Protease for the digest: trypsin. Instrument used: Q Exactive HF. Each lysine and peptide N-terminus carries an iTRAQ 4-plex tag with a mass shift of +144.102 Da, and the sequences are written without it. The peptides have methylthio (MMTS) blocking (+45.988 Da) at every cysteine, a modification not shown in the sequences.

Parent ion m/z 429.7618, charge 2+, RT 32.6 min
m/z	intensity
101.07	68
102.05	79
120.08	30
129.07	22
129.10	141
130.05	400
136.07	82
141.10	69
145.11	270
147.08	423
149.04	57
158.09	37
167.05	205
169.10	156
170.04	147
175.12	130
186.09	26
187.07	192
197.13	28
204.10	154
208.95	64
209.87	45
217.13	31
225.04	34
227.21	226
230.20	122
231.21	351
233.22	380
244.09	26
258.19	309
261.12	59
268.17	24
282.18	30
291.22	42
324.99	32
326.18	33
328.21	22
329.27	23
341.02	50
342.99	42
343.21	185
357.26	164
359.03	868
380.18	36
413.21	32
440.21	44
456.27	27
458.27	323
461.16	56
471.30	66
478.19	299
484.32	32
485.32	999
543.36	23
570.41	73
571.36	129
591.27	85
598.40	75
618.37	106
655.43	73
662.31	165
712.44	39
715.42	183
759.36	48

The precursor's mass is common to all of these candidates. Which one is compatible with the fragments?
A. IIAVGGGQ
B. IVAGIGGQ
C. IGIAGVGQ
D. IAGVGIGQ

IVAGIGGQ, candidate B. b and y ions that find a matching peak: 7 for A, 9 for B, 5 for C and 6 for D.

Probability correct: 0.85
Lower-ranked matches: LVAGIGGQ, probability 0.15
Fragment annotation, assuming the first: 101.07 (Imm-Q), 129.07 (y1-H2O), 130.05 (y1-NH3), 145.11 (tag ion), 147.08 (y1), 186.09 (y2-H2O), 187.07 (y2-NH3), 204.10 (y2), 230.20 (a1), 244.09 (y3-NH3), 258.19 (b1), 261.12 (y3), 329.27 (a2), 357.26 (b2), 485.32 (b4), 570.41 (a5), 598.40 (b5), 655.43 (b6), 712.44 (b7)